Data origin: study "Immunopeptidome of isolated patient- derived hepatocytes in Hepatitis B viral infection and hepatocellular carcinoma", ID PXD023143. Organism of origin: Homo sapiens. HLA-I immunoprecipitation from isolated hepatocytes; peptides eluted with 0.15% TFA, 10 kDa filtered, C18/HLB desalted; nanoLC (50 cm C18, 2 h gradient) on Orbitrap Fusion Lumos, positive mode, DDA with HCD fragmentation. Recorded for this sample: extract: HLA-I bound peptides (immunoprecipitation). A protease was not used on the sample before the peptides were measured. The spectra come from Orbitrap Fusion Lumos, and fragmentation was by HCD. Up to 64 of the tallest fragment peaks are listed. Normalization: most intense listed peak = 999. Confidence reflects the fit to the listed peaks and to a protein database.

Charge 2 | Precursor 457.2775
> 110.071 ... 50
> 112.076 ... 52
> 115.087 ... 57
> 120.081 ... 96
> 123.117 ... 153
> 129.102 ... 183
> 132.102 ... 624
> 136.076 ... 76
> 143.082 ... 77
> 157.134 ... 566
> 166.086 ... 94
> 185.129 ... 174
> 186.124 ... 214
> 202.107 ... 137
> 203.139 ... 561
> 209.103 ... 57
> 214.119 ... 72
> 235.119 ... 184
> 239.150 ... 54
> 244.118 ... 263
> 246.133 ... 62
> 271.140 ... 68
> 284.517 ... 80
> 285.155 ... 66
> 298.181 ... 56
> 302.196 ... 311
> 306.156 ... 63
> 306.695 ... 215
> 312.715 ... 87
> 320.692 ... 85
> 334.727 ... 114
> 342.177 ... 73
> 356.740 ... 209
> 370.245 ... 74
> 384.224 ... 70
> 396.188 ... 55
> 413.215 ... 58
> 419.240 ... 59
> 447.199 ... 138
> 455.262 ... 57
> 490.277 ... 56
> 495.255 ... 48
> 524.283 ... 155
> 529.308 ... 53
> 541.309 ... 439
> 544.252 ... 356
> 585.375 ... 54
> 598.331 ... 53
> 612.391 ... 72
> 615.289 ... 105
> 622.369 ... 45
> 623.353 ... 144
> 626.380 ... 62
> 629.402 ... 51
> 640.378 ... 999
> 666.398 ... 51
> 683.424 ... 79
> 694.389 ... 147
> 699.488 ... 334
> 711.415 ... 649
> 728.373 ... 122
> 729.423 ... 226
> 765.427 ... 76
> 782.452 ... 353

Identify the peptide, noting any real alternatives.
1. KQIGNVAAL: 0.99

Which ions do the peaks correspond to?
115.087 internal AA-CO, 132.102 y(1), 143.082 internal AA, 185.129 y(2)-H2O, 186.124 internal NV-CO, 203.139 y(2), 214.119 internal NV, 239.150 b(2)-H2O, 271.140 internal GNV, 285.155 internal IGN, 320.692 b(6)²⁺, 342.177 internal GNVA, 370.245 b(3), 384.224 internal IGNV, 413.215 internal QIGN, 524.283 b(5)-NH3, 541.309 b(5), 622.369 b(6)-H2O, 623.353 b(6)-NH3, 640.378 b(6), 683.424 a(7), 694.389 b(7)-NH3, 711.415 b(7), 765.427 b(8)-NH3, 782.452 b(8)